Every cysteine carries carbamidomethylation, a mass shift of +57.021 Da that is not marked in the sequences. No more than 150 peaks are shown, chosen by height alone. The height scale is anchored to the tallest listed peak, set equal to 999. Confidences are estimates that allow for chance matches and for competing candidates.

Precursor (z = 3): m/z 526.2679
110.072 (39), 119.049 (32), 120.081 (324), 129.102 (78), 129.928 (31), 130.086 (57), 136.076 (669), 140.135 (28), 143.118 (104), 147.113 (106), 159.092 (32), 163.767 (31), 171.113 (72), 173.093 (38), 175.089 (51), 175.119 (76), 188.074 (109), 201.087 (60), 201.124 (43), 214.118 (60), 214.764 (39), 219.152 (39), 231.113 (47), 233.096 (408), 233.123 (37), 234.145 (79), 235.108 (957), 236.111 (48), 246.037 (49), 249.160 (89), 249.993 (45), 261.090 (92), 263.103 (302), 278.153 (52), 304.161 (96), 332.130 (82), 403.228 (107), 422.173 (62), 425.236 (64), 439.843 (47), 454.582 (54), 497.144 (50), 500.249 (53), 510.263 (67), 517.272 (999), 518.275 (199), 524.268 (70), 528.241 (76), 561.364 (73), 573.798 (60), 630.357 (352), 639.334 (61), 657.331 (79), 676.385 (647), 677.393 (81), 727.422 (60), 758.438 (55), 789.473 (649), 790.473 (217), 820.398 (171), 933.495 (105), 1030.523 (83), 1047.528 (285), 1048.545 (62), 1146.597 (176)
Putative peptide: MEAVVNLYHELMK
Certainty: 99%
Mods: none; Molecular formula: C70H113N17O20S2; Calculated mass: 1575.7789 Da; Mass error: +1.9 ppm; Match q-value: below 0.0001; Protein: Very long chain fatty acid elongase 1 (Elovl1, Q9JLJ5); Position in protein: 1-13; Species: Mus musculus; Order not fixed by the main ion series: M1-E2, Y8-L11
Annotated peaks: 110.07 (imm(H)); 129.10 (y1-H2O); 130.09 (y1-NH3); 136.08 (imm(Y)); 147.11 (y1); 233.10 (a2); 261.09 (b2); 278.15 (y2); 332.13 (b3); 524.27 (y8²⁺); 573.80 (y9²⁺); 639.33 (y5-H2O); 820.40 (y6); 933.50 (y7); 1047.53 (y8); 1146.60 (y9)

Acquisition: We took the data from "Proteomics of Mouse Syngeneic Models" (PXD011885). Taxonomy: Mus musculus. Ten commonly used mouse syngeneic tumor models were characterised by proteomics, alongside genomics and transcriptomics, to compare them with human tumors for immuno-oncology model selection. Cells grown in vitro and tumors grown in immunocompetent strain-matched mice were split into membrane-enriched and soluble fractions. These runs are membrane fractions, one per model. Sample conditions: strain: EMT6; tumor type: breast cancer; extract: membrane-enriched fraction. Protease for the digest: trypsin. Instrument used: Q Exactive. Fragmentation used: HCD.